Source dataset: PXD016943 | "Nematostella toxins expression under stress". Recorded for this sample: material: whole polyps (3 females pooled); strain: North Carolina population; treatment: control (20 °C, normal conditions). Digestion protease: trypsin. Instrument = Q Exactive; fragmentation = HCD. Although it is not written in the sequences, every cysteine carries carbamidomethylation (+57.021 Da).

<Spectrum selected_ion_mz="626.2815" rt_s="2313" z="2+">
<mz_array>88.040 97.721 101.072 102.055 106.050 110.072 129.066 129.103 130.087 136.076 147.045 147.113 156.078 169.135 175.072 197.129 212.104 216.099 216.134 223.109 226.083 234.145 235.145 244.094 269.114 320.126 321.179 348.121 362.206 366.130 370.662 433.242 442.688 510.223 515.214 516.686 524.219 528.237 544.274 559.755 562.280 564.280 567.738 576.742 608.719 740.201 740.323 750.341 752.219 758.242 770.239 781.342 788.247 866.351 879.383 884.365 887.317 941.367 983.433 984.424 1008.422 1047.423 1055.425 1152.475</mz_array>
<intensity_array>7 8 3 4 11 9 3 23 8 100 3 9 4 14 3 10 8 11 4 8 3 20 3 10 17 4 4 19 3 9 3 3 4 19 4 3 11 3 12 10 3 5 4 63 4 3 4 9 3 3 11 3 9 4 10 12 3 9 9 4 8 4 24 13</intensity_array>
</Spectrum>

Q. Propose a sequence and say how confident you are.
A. VPNCRPDGSYS
Posterior probability: 99%

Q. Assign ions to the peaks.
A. 136.076 (imm. Y) | 576.742 (y10 2+) | 1055.425 (y9) | 269.114 (y2) | 169.135 (a2) | 1152.475 (y10) | 106.050 (y1) | 879.383 (b8-NH3) | 197.129 (b2) | 983.433 (b9) | 941.367 (y8) | 212.104 (internal PN) | 88.040 (y1-H2O) | 567.738 (y10-H2O 2+) | 781.342 (y7) | 528.237 (internal PNCR)

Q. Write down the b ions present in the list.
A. b2 and b9.

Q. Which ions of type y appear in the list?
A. y1, y2, y7, y8, y9 and y10.